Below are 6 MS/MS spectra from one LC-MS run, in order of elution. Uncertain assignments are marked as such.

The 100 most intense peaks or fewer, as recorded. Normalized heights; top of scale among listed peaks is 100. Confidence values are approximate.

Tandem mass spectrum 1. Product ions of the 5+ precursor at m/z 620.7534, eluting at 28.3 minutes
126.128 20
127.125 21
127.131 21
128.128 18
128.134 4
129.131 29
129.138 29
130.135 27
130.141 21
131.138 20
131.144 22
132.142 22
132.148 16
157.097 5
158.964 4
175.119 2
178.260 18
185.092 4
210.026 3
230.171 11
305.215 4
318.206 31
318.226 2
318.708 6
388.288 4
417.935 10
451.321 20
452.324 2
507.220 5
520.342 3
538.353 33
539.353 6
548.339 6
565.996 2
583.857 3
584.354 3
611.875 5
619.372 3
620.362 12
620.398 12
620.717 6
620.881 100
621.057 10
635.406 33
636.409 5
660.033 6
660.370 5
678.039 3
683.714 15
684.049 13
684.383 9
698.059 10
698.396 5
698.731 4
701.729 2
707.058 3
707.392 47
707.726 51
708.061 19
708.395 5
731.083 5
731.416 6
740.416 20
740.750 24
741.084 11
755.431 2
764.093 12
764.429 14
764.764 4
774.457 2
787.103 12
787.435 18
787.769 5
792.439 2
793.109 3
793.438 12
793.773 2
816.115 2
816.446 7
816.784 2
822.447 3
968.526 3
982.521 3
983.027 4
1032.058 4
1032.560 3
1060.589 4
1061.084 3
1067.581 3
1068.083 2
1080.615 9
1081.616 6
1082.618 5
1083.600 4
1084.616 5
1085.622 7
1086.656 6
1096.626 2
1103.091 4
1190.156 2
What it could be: {"(tmtpro)-TAAK(tmtpro)GEATAERPGEAAVASSPSK(tmtpro) picked at isotope +1": 0.99}
Mods: a TMTpro tag on the N-terminus, a TMTpro tag on K4 and a TMTpro tag on K23 | Calculated monoisotopic mass: 3097.7189 Da | Bond coverage: 11 of 22 | Source protein: Myristoylated alanine-rich C-kinase substrate (Marcks, P26645) | Residues whose order the peaks leave open: T1-A3, K4-E6, A7-E14
Fragment annotation: 126.13 is reporter ion, 127.13 is reporter ion, 127.13 is reporter ion, 128.13 is reporter ion, 128.13 is reporter ion, 129.13 is reporter ion, 129.14 is reporter ion, 130.14 is reporter ion, 130.14 is reporter ion, 131.14 is reporter ion, 131.14 is reporter ion, 132.14 is reporter ion, 132.15 is reporter ion, 157.10 is int. SP-CO, 185.09 is int. SP, 305.22 is tag ion, 318.21 is y3++, 318.71 is y3++ M+1, 451.32 is y1, 452.32 is y1 M+1, 520.34 is a3, 538.35 is y2, 539.35 is y2 M+1, 548.34 is b3, 583.86 is b6++, 584.35 is b6++ M+1, 619.37 is int. K(tmtpro)GE, 635.41 is y3, 636.41 is y3 M+1, 660.03 is b14+++, 660.37 is b14+++ M+1, 683.71 is b15+++, 684.05 is b15+++ M+1, 684.38 is b15+++ M+2, 707.39 is b16+++, 707.73 is b16+++ M+1, 708.06 is b16+++ M+2, 708.40 is b16+++ M+3, 740.42 is b17+++, 740.75 is b17+++ M+1, 741.08 is b17+++ M+2, 764.09 is b18+++, 764.43 is b18+++ M+1, 764.76 is b18+++ M+2, 792.44 is y5-NH3, 793.11 is b19+++, 793.44 is b19+++ M+1, 793.77 is b19+++ M+2, 1060.59 is b16++, 1061.08 is b16++ M+1

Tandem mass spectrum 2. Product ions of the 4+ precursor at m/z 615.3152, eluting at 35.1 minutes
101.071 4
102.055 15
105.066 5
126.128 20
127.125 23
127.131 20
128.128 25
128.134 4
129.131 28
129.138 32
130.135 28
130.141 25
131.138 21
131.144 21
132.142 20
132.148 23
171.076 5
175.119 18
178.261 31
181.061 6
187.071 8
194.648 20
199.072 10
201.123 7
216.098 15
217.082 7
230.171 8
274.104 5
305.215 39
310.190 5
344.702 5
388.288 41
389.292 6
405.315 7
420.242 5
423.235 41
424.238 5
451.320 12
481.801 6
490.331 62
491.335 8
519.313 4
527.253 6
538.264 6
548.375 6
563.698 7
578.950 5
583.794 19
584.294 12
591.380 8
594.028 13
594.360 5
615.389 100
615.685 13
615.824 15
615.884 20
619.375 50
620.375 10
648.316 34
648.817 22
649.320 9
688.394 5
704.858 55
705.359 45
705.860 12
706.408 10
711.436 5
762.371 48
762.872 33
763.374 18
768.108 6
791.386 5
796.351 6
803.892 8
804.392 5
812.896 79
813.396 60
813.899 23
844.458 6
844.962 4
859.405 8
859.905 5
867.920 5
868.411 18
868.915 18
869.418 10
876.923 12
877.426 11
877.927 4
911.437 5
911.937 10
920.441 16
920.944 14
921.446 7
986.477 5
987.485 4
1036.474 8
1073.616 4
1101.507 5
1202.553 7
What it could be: {"K(tmtpro)GESQTDIEITREEDFTR": 0.99}
Mods: a TMTpro tag on K1 | Calculated monoisotopic mass: 2457.2308 Da | Bond coverage: 13 of 17 | Source protein: T-complex protein 1 subunit gamma (Cct3, P80318) | Residues whose order the peaks leave open: K1-G2, T11-R12, F16-T17
Fragment annotation: 101.07 is immonium Q, 102.06 is immonium E, 126.13 is reporter ion, 127.13 is reporter ion, 127.13 is reporter ion, 128.13 is reporter ion, 128.13 is reporter ion, 129.13 is reporter ion, 129.14 is reporter ion, 130.14 is reporter ion, 130.14 is reporter ion, 131.14 is reporter ion, 131.14 is reporter ion, 132.14 is reporter ion, 132.15 is reporter ion, 175.12 is y1, 187.07 is int. GE, 199.07 is int. ES-H2O, 216.10 is int. SQ, 217.08 is int. ES, 274.10 is int. GES, 305.22 is tag ion, 310.19 is b3++, 344.70 is b4-H2O++, 405.32 is a1, 423.24 is y3, 424.24 is y3 M+1, 490.33 is b2, 491.34 is b2 M+1, 527.25 is y8++, 538.26 is y4, 583.79 is y9++, 584.29 is y9++ M+1, 591.38 is a3, 619.38 is b3, 620.38 is b3 M+1, 648.32 is y10++, 648.82 is y10++ M+1, 649.32 is y10++ M+2, 688.39 is b4-H2O, 704.86 is y11++, 705.36 is y11++ M+1, 705.86 is y11++ M+2, 706.41 is b4, 762.37 is y12++, 762.87 is y12++ M+1, 763.37 is y12++ M+2, 796.35 is y6, 803.89 is y13-H2O++, 804.39 is y13-H2O++ M+1, 812.90 is y13++, 813.40 is y13++ M+1, 813.90 is y13++ M+2, 867.92 is y14-H2O++, 868.41 is y14-NH3++, 868.92 is y14-NH3++ M+1, 869.42 is y14-NH3++ M+2, 876.92 is y14++, 877.43 is y14++ M+1, 877.93 is y14++ M+2, 911.44 is y15-H2O++, 920.44 is y15++, 920.94 is y15++ M+1, 921.45 is y15++ M+2, 1036.47 is y8-NH3

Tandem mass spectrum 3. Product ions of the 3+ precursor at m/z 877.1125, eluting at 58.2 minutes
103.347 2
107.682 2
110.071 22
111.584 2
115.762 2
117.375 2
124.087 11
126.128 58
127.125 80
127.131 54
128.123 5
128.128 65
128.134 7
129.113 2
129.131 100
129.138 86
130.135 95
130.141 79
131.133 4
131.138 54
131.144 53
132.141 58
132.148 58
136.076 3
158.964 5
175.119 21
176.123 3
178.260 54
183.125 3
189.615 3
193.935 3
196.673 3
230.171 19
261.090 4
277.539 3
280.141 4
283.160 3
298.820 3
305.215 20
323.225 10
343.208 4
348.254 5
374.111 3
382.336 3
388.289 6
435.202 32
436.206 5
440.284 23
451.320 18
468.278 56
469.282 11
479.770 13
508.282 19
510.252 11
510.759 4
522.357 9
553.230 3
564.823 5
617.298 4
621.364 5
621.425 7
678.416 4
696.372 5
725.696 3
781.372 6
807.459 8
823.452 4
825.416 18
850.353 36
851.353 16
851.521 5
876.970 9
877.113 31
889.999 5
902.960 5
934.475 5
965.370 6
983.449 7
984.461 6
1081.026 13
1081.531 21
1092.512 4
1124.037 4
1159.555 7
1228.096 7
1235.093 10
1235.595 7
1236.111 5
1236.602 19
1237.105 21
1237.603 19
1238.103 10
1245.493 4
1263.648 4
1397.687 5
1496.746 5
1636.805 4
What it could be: {"(tmtpro)-YPMEHGIVK(tmtpro)DWNDMER picked at isotope +1": 0.99}
Mods: a TMTpro tag on the N-terminus and a TMTpro tag on K9 | Calculated monoisotopic mass: 2627.3122 Da | Bond coverage: 10 of 15 | Source protein: Alpha-centractin (Actr1a, P61164) | Residues whose order the peaks leave open: P2-M3, H5-G6, W11-D13, M14-E15
Fragment annotation: 110.07 is immonium H, 126.13 is reporter ion, 127.13 is reporter ion, 127.13 is reporter ion, 128.12 is reporter ion, 128.13 is reporter ion, 128.13 is reporter ion, 129.11 is immonium R, 129.13 is reporter ion, 129.14 is reporter ion, 130.14 is reporter ion, 130.14 is reporter ion, 131.13 is reporter ion, 131.14 is reporter ion, 131.14 is reporter ion, 132.14 is reporter ion, 132.15 is reporter ion, 136.08 is immonium Y, 175.12 is y1, 176.12 is y1 M+1, 305.22 is tag ion, 435.20 is y3, 436.21 is y3 M+1, 440.28 is a1, 468.28 is b1, 469.28 is b1 M+1, 510.25 is b6++, 696.37 is b3, 825.42 is b4, 850.35 is y6, 851.35 is y6 M+1, 890.00 is b10++, 965.37 is y7, 1081.03 is y15++, 1081.53 is y15++ M+1, 1397.69 is y8, 1496.75 is y9

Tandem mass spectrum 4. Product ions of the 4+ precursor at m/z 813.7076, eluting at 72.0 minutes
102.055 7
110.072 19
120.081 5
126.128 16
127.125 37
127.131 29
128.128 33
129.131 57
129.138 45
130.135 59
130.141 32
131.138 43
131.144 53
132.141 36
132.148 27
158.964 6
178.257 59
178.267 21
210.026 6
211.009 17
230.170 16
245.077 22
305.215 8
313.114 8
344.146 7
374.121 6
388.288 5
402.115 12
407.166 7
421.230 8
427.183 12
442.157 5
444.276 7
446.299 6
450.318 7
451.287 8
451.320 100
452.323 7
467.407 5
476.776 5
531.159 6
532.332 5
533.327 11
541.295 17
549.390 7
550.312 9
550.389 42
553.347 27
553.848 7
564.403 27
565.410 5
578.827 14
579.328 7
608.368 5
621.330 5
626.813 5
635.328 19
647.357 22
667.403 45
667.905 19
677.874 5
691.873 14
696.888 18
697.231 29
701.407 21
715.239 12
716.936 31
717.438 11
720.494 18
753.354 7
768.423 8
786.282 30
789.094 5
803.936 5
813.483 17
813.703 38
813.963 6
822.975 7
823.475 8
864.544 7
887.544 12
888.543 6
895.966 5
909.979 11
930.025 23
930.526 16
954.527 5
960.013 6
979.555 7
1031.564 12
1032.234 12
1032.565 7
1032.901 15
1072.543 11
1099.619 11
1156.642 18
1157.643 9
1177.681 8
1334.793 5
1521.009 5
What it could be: {"(tmtpro)-GPK(tmtpro)VDIDVPDVDVHGPDWHLK(tmtpro) picked at isotope +1": 0.99}
Mods: a TMTpro tag on the N-terminus, a TMTpro tag on K3 and a TMTpro tag on K21 | Calculated monoisotopic mass: 3249.7968 Da | Bond coverage: 12 of 20 | Source protein: AHNAK nucleoprotein (Ahnak, E9Q616) | Residues whose order the peaks leave open: G1-K3, V4-D5, I6-D7, P9-D10, V11-D12, P16-D17, W18-H19
Fragment annotation: 110.07 is immonium H, 126.13 is reporter ion, 127.13 is reporter ion, 127.13 is reporter ion, 128.13 is reporter ion, 129.13 is reporter ion, 129.14 is reporter ion, 130.14 is reporter ion, 130.14 is reporter ion, 131.14 is reporter ion, 131.14 is reporter ion, 132.14 is reporter ion, 132.15 is reporter ion, 305.22 is tag ion, 344.15 is int. DID, 407.17 is int. HGPD, 427.18 is int. DVPD, 444.28 is y4++, 446.30 is b3++, 451.32 is y1, 452.32 is y1 M+1, 550.31 is y6++, 553.35 is b5++, 553.85 is b5++ M+1, 564.40 is y2, 565.41 is y2 M+1, 578.83 is y7++, 579.33 is y7++ M+1, 647.36 is y8++, 667.40 is b7++, 667.91 is b7++ M+1, 696.89 is y9++, 716.94 is b8++, 717.44 is b8++ M+1, 803.94 is y11++, 822.98 is b10++, 823.48 is b10++ M+1, 887.54 is y4, 888.54 is y4 M+1, 909.98 is y13++, 930.03 is b12++, 930.53 is b12++ M+1, 979.56 is b13++, 1099.62 is y6, 1156.64 is y7, 1157.64 is y7 M+1

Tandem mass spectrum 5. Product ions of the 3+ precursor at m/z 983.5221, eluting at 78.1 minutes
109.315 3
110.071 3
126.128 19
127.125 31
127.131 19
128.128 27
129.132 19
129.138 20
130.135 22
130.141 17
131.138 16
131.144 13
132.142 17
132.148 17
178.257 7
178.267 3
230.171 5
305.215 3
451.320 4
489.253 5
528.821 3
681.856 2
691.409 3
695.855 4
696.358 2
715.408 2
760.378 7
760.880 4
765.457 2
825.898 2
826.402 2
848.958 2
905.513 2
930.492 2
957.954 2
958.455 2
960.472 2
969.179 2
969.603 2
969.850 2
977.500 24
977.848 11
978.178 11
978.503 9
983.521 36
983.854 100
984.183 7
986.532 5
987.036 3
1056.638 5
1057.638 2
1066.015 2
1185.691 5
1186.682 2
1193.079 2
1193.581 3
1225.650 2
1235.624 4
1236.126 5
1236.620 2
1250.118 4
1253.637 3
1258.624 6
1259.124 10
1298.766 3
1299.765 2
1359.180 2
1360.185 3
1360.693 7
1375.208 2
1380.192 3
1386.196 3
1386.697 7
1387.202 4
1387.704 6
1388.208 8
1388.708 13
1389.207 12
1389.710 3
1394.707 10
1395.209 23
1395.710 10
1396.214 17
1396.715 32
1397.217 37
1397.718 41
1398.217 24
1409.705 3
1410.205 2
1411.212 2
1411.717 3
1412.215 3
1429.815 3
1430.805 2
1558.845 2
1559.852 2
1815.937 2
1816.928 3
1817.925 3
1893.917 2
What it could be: no peptide assigned

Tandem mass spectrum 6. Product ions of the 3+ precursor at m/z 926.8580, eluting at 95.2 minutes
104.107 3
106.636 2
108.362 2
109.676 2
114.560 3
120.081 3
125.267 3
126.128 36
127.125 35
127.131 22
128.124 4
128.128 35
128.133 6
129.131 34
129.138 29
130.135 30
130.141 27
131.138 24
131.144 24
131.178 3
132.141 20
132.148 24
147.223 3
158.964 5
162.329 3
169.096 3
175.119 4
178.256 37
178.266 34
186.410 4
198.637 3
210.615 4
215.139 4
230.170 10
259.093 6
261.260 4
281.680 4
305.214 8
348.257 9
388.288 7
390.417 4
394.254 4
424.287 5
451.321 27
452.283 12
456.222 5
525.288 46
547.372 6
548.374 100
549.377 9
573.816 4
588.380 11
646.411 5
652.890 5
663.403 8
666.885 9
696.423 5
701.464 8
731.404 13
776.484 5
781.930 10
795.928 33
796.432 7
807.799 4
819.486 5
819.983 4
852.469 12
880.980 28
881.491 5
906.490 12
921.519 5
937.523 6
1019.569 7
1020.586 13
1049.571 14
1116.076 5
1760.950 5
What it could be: {"(tmtpro)-RPFTQN(deam)LGLEELGIELDPK(tmtpro)": 0.90, "(tmtpro)-RPFTQ(deam)NLGLEELGIELDPK(tmtpro)": 0.10}
Mods: a TMTpro tag on the N-terminus, deamidation on N6 and a TMTpro tag on K19 | Calculated monoisotopic mass: 2777.5460 Da | Bond coverage: 11 of 18 | Source protein: Dihydrolipoyl dehydrogenase, mitochondrial (Dld, O08749) | Residues whose order the peaks leave open: R1-N6, L7-L9
Fragment annotation under the best match: 120.08 is immonium F, 126.13 is reporter ion, 127.13 is reporter ion, 127.13 is reporter ion, 128.12 is reporter ion, 128.13 is reporter ion, 128.13 is reporter ion, 129.13 is reporter ion, 129.14 is reporter ion, 130.14 is reporter ion, 130.14 is reporter ion, 131.14 is reporter ion, 131.14 is reporter ion, 132.14 is reporter ion, 132.15 is reporter ion, 259.09 is int. EE, 305.21 is tag ion, 451.32 is y1, 525.29 is b6++, 548.37 is y2, 549.38 is y2 M+1, 663.40 is y3, 666.89 is b9++, 731.40 is b10++, 776.48 is y4, 795.93 is b11++, 796.43 is b11++ M+1, 852.47 is b12++, 880.98 is b13++, 937.52 is b14++, 1049.57 is b6, 1760.95 is b13

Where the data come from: The sample originates from Mus musculus. Sample conditions: material: heart. Protease: trypsin. MS/MS on Orbitrap Fusion Lumos, fragmentation by HCD.